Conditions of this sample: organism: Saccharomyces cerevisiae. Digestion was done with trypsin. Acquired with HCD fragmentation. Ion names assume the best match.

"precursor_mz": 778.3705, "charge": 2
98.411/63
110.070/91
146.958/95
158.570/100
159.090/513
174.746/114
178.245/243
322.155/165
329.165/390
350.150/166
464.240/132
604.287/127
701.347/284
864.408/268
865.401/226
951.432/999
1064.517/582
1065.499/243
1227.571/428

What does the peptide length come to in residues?
13 residues.

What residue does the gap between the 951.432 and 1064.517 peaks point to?
Gap 113.085: leucine or isoleucine (L/I), residue mass 113.084.

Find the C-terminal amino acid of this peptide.
Arginine (R).

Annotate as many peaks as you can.
701.347  y6
864.408  y7 +Y
951.432  y8 +S
1064.517  y9 +I
329.165  b3 +AAW
1227.571  b10
159.090  W immonium

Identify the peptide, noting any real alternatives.
1. AAWYISYGEWGPR - 0.99

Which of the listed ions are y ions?
y6, y7, y8 and y9.

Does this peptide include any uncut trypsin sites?
It has none.